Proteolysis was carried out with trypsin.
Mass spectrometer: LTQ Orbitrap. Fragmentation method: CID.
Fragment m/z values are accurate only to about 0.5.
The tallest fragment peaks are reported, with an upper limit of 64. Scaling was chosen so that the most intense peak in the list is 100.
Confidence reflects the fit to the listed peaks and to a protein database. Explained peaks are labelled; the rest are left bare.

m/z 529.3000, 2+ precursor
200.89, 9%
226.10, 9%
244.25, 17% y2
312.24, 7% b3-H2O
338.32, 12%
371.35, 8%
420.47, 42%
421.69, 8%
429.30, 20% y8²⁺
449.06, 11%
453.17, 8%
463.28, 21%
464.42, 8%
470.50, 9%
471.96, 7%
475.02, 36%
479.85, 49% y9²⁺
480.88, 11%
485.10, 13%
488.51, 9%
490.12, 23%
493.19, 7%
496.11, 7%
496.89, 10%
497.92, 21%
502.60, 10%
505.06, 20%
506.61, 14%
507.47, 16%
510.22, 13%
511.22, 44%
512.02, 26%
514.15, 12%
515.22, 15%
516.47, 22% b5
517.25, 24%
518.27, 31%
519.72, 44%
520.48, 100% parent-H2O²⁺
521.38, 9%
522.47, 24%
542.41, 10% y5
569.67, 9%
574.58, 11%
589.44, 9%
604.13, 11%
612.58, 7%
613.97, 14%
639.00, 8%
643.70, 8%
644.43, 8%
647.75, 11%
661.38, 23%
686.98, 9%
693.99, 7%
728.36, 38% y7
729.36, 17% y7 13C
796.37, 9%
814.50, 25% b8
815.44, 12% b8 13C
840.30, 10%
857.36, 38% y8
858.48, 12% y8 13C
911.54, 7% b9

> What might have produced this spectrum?
  VTEGEGKLPK (prob. 99%)

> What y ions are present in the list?
y2, y5, y7, y8 and y9.

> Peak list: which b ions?
b5, b8 and b9.